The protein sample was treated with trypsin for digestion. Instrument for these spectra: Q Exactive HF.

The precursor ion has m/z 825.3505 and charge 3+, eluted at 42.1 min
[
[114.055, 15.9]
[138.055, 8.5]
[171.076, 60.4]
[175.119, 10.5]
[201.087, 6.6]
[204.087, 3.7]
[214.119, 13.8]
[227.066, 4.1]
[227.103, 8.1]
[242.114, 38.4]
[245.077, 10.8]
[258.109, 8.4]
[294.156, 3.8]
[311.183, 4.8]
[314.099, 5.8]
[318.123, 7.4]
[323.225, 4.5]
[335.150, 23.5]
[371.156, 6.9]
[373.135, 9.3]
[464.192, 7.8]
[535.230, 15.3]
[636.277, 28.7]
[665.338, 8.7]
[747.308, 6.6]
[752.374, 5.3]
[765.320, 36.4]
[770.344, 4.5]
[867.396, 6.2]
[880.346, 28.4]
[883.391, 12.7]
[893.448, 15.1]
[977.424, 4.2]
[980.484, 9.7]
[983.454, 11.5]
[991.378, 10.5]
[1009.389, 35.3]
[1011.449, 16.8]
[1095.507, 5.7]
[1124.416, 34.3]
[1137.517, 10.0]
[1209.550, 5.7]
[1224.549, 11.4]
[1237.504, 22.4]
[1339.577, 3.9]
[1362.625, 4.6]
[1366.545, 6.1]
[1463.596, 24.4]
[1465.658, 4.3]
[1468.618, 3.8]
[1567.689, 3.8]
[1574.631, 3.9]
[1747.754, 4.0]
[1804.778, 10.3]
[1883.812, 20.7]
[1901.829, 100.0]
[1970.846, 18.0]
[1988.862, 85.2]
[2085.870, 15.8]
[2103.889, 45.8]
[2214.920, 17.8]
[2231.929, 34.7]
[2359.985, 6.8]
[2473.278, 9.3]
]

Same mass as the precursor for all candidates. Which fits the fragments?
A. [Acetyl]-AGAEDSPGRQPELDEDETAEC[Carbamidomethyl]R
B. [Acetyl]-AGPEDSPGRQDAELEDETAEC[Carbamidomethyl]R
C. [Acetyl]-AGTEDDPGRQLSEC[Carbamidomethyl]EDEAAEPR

Candidate A. Matched ions (b and y): 24 for A, 11 for B and 4 for C.

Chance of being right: 0.99
Annotation: 175.119 y1, 335.150 y2, 464.192 y3, 535.230 y4, 636.277 y5, 765.320 y6, 880.346 y7, 1009.389 y8, 1124.416 y9, 1237.504 y10, 1366.545 y11, 1463.596 y12, 1747.754 y14, 1804.778 y15, 1901.829 y16, 1988.862 y17, 2103.889 y18, 114.055 b1, 171.076 b2, 242.114 b3, 371.156 b4, 883.391 b9, 1011.449 b10, 1465.658 b14, 318.123 y2-NH3, 747.308 y6-H2O, 991.378 y8-H2O, 1574.631 y13-NH3, 1883.812 y16-H2O, 1970.846 y17-H2O, 2085.870 y18-H2O, 2214.920 y19-H2O, 214.119 a3, 983.454 a10, 201.087 int AE, 227.066 int ED-H2O, 227.103 int PE, 245.077 int ED, 258.109 int GAE, 311.183 int PGR, 373.135 int GAED, 665.338 int PGRQPE